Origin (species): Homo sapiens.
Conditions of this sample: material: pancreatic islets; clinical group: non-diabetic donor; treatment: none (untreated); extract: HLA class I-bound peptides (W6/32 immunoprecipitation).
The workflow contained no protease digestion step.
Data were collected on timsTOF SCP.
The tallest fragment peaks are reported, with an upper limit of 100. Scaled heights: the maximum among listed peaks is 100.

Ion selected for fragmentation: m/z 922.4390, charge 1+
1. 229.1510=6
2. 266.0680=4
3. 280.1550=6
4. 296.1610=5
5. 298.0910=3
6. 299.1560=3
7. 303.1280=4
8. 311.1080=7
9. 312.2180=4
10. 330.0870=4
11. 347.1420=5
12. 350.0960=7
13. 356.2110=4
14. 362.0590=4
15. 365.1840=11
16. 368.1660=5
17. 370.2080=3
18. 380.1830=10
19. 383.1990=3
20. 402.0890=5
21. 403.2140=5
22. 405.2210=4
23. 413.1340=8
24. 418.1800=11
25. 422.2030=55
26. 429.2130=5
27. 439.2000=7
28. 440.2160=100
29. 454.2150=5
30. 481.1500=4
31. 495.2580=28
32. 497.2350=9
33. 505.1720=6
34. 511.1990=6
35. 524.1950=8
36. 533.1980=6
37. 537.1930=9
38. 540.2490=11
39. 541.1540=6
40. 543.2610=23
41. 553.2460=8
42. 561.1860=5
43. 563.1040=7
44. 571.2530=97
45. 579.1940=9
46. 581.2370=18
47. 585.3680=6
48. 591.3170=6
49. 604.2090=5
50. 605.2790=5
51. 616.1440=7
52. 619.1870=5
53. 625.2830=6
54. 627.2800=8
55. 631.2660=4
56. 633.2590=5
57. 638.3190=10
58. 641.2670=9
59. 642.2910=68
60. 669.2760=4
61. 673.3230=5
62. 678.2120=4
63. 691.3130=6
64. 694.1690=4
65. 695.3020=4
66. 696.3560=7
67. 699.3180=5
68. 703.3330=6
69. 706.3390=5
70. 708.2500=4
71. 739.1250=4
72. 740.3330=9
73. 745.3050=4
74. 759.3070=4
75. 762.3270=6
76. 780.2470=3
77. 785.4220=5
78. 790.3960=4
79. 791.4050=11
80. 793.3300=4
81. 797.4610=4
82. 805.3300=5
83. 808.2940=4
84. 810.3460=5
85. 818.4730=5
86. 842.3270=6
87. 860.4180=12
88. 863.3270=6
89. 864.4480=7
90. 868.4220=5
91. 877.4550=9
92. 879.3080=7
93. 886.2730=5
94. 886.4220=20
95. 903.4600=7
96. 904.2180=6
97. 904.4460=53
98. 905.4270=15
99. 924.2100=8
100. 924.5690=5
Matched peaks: b3 (296.1610); ASGM internal (347.1420); b4-18 (365.1840); b5-18 (422.2030); b5 (440.2160); y5 (540.2490); a6 (543.2610); b6-18 (553.2460); b6 (571.2530); y6 (627.2800); b7 (642.2910)
Proposed peptides: {"(-17.03)-QIASGMAYV": "confident"}
Chemical formula: C41H63N9O13S | Calculated monoisotopic mass: 921.4266 Da | Share of listed intensity explained: 39% | Bonds covered: 5 of 8 | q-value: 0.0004 | From protein: Proto-oncogene tyrosine-protein kinase Src (SRC, P12931) | Protein positions: 372-380 | Residues whose order the peaks leave open: Q1-A3, Y8-V9